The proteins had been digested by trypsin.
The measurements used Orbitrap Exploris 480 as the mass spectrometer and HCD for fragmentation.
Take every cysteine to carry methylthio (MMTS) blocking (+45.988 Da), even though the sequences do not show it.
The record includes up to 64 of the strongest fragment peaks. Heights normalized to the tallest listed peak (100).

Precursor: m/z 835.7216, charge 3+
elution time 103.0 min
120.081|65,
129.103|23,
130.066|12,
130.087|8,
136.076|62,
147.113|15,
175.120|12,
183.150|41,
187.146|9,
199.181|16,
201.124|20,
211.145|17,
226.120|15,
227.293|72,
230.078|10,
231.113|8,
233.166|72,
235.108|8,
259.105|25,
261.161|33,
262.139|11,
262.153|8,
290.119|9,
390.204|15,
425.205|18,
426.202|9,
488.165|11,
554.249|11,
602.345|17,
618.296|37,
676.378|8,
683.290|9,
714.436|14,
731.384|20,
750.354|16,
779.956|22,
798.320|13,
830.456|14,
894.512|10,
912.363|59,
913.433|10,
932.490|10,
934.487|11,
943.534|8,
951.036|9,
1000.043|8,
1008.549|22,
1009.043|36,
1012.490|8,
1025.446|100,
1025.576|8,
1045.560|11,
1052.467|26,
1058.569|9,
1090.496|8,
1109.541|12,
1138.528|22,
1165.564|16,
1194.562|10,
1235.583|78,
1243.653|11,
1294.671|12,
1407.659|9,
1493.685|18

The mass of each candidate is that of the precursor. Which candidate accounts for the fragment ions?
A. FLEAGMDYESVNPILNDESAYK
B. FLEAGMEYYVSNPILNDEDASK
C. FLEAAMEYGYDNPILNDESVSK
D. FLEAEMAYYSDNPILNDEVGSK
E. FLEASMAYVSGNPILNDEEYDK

The answer is E.

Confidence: confident
Fragment matches: y1 (147.113), y2 (262.139), y3 (425.205), y4 (554.249), y5 (683.290), y6 (798.320), y7 (912.363), y8 (1025.446), y9 (1138.528), y10 (1235.583), y10 2+ (618.296), y13 (1493.685), b2 (261.161), b3 (390.204), b7 (750.354), b9 (1012.490), y1-H2O (129.103), y1-NH3 (130.087), a2 (233.166), int(PI-CO) (183.150), int(PI) (211.145), int(ND) (230.078), int(AY) (235.108), int(SGN) (259.105), int(ASM) (290.119), int(NDEE) (488.165), immonium F (120.081), immonium Y (136.076)